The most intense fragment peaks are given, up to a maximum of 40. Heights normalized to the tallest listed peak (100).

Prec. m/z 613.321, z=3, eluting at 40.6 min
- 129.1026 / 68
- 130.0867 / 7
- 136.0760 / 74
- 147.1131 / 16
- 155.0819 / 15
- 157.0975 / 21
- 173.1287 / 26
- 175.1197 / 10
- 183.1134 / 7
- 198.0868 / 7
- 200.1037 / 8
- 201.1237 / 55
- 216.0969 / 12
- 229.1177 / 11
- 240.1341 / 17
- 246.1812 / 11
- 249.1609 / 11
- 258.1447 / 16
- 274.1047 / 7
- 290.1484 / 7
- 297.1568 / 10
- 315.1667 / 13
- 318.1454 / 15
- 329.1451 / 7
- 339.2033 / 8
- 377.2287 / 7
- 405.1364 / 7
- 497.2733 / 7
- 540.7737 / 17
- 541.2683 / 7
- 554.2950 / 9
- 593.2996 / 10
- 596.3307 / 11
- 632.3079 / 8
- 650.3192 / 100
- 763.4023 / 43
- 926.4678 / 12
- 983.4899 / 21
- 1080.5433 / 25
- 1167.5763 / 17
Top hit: GVTVNTVSPGYIGTDMVK (prob. 0.99)
Calculated monoisotopic mass: 1836.9292 Da; Matched intensity: 88%
Fragment ions: 129.1026 = a2; 130.0867 = y1-NH3; 136.0760 = Y immonium; 147.1131 = y1; 155.0819 = internal PG; 157.0975 = b2; 173.1287 = internal VT-CO; 183.1134 = internal VT-H2O; 198.0868 = internal NT-H2O; 201.1237 = internal VT; 216.0969 = internal NT; 240.1341 = b3-H2O; 246.1812 = y2; 258.1447 = b3; 274.1047 = internal GTD; 297.1568 = y5(2+); 315.1667 = internal TVN; 318.1454 = internal PGY; 339.2033 = b4-H2O; 540.7737 = y10(2+); 554.2950 = b6-H2O; 593.2996 = y5; 632.3079 = y6-H2O; 650.3192 = y6; 763.4023 = y7; 926.4678 = y8; 983.4899 = y9; 1080.5433 = y10; 1167.5763 = y11

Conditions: The specimen is from Burkholderia sp. H5.7(2011). Sample details: strain: SRS-46; genome: SAMN08567954; material: cells; treatment: uranyl nitrate; dose: 1000 µM uranium; time: 1 day; medium: 4 M medium with 0.04% yeast extract. Proteolysis was carried out with trypsin. Instrument = Q Exactive.